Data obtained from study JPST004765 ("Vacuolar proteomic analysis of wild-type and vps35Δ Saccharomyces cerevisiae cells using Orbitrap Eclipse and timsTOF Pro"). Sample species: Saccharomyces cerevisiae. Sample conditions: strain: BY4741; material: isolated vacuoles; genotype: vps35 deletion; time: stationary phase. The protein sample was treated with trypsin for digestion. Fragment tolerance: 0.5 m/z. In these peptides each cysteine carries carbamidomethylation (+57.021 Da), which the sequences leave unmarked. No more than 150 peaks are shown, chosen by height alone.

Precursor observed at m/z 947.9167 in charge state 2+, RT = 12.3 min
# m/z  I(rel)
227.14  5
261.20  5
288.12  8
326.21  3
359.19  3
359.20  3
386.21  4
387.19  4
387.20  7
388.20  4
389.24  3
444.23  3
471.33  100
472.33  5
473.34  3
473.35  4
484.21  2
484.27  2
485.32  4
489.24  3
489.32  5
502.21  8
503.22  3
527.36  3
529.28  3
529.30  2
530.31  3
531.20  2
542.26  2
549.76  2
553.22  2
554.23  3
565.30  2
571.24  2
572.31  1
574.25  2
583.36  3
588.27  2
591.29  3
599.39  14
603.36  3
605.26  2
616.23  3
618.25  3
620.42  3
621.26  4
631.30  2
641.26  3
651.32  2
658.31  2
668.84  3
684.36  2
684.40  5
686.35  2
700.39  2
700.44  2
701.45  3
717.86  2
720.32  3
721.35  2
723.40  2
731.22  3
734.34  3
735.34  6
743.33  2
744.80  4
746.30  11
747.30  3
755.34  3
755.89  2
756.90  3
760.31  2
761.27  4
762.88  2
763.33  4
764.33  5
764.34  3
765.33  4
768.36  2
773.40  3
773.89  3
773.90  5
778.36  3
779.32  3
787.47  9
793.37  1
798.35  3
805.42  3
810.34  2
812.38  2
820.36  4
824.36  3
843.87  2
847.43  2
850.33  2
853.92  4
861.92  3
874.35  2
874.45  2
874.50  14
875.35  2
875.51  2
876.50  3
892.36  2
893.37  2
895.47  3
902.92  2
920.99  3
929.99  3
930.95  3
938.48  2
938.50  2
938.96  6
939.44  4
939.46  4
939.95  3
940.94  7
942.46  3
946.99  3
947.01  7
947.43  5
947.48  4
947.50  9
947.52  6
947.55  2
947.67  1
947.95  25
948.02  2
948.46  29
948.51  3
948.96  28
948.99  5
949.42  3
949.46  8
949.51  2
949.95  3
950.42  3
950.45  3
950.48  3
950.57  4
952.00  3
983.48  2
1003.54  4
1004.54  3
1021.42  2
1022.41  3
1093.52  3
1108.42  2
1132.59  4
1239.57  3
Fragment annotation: 261.20 y_2; 288.12 b_3; 359.19 a_4; 387.20 b_4; 471.33 y_4; 472.33 y_4 M+1; 484.27 b_5-H2O; 502.21 b_5; 503.22 b_5 M+1; 588.27 a_6; 599.39 y_5; 616.23 b_6; 700.44 y_6; 735.34 a_7; 746.30 b_7-NH3; 747.30 b_7-NH3 M+1; 763.33 b_7; 787.47 y_7; 874.50 y_8; 892.36 b_8; 1021.42 b_9; 1108.42 b_10; 1132.59 y_10
Proposed sequence: DGDVDNFEESSTQPINK 99%
Formula: C78H119N21O34
Calculated mass: 1893.8228 Da
Error: -2.1 ppm
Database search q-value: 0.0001
Source protein: Chitin synthase 3 (CHS3, P29465)
Position in protein: 137-153
Taxon: Saccharomyces cerevisiae
Measured neutral mass: 1893.819 Da